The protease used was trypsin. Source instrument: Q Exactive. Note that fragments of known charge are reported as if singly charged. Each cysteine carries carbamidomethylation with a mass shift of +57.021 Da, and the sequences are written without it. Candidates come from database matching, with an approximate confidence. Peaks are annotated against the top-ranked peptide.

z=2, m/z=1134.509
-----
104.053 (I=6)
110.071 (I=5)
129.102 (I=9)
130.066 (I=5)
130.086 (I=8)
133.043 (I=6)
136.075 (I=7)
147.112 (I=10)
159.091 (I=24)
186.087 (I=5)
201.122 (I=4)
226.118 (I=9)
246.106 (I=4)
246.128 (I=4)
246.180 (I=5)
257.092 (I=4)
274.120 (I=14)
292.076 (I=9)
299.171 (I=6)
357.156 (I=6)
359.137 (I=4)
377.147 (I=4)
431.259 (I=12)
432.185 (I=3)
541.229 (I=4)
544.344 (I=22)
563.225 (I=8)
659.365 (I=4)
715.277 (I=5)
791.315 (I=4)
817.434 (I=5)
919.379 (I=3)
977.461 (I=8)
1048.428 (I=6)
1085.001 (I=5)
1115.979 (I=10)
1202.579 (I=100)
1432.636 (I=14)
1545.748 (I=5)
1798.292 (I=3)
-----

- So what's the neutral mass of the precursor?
  From (m/z − 1.00728) × 2 we get 2267.003 Da.

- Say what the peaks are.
  y1 +K = 147.11, y2 +V = 246.18, y4 +GQ = 431.26, y5 +L = 544.34, y6 +D = 659.37, y8 +GT = 817.43, y9 +C = 977.46, y11 +PQ = 1202.58, y14 +LTE = 1545.75, b2 +WS = 274.12, b4 +GT = 432.19, b5 +M = 563.23, y1-H2O = 129.10, y1-NH3 = 130.09, b8-H2O = 919.38, b9-H2O = 1048.43, a2 = 246.13, internal GQ = 186.09, internal PQ = 226.12, internal SGT = 246.11, internal MC = 292.08, internal LGQ = 299.17, internal SGTM = 377.15, imm M = 104.05, imm C(cam) = 133.04, imm W = 159.09

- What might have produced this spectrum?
  WSGTMCLTEPQCGTDLGQVK 99%

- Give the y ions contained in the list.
  y1, y2, y4, y5, y6, y8, y9, y11 and y14.

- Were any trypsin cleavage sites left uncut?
  Count: 0.

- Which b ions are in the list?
  b2, b4 and b5.

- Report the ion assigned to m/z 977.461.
  For m/z 977.461, the assignment is y9: the last 9 residues (CGTDLGQVK), charge 1+.